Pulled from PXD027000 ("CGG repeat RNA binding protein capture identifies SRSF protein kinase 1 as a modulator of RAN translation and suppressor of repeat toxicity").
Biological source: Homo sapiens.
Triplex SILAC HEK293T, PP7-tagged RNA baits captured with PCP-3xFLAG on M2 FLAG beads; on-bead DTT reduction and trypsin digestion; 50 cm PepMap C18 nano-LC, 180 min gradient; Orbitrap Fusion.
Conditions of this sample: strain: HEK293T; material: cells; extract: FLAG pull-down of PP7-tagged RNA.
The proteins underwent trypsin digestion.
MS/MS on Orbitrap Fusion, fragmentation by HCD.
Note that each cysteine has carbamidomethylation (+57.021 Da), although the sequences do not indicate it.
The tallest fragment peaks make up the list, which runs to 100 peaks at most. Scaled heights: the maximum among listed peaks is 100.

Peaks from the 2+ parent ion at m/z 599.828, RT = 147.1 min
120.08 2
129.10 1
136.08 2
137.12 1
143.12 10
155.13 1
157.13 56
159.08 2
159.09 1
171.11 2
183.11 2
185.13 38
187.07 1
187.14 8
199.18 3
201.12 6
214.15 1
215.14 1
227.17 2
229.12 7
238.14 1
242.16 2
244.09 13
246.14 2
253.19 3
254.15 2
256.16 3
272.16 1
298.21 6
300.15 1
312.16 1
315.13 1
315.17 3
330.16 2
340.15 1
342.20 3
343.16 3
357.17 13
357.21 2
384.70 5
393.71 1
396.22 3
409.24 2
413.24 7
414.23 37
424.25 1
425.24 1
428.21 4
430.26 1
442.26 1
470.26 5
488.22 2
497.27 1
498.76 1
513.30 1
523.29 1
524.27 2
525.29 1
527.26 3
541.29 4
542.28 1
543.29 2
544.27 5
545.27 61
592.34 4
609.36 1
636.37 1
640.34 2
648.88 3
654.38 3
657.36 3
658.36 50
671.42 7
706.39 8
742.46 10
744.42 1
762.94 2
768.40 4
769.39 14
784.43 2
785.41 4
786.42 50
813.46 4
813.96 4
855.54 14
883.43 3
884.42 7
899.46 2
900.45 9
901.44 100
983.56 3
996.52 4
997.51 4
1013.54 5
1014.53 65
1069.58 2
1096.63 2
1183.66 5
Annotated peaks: 256.16: y2+, 357.21: y3+, 414.23: y4+, 545.27: y5+, 658.36: y6+, 786.42: y7+, 393.71: y7++, 901.44: y8+, 185.13: b2+, 298.21: b3+, 413.24: b4+, 541.29: b5+, 654.38: b6+, 785.41: b7+, 1014.53: b10+, 527.26: y5-H2O+, 769.39: y7-NH3+, 384.70: y7-H2O++, 883.43: y8-H2O+, 884.42: y8-NH3+, 498.76: y9-H2O++, 523.29: b5-H2O+, 524.27: b5-NH3+, 636.37: b6-H2O+, 768.40: b7-NH3+, 996.52: b10-H2O+, 997.51: b10-NH3+, 157.13: a2+, 513.30: a5+, 159.08: GT internal, 199.18: LL-CO internal, 201.12: LD-CO internal, 227.17: LL internal, 229.12: LD internal, 244.09: DQ internal, 342.20: LLD internal, 470.26: LLDQ internal, 488.22: DQLM internal
Possible identities:
- ALLDQLMGTAR(+10) 0.99
Elemental formula: C44[13C]6H89N11[15N]4O16S
Source protein: Putative RNA-binding protein Luc7-like 1 (LUC7L, Q9NQ29)
Taxon: Homo sapiens
Residues the ladder does not order: A1-L2